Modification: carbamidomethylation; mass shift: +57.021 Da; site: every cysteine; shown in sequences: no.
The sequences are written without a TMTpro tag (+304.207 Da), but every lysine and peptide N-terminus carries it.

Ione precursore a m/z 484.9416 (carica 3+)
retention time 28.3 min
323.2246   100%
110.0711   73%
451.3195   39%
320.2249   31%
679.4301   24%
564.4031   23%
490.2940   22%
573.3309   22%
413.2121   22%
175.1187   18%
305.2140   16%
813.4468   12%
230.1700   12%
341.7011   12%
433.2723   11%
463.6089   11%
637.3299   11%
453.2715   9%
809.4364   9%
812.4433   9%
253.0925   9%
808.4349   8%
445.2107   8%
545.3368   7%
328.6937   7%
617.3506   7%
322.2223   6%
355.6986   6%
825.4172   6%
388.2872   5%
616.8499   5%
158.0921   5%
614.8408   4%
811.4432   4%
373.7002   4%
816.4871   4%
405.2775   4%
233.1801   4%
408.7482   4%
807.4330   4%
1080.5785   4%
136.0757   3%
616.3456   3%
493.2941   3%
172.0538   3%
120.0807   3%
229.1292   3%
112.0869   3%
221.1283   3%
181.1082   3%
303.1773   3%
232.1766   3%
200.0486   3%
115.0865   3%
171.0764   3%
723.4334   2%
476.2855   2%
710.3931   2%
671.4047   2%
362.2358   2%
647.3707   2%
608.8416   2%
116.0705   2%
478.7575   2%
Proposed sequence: QGM(ox)HDLK (prob. 0.99)
Mods: oxidation on M3
Theoretical neutral mass: 1451.8052 Da
Error: -1.5 ppm
Intensity explained: 42%
Bonds covered: 6 of 6
Protein match: Phosphatidylinositol 3-kinase catalytic subunit type 3 (PIK3C3, Q8NEB9)
Protein positions: 138-144
Observed mass: 1451.803 Da
Residues the ladder does not order: none
Ions assigned: y1 = 451.3195; y2 = 564.4031; y3 = 679.4301; y4 = 816.4871; y4²⁺ = 408.7482; b1 = 433.2723; b2 = 490.2940; b3 = 637.3299; b5²⁺ = 445.2107; b3-CH4SO = 573.3309; b4-CH4SO = 710.3931; b5-CH4SO = 825.4172; a1 = 405.2775; p-CH4SO³⁺ = 463.6089; H immonium = 110.0711; intact tag = 305.2140

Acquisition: The material is from Homo sapiens. The peptides result from digestion with trypsin. How were the spectra acquired? On Orbitrap Exploris 480, using HCD.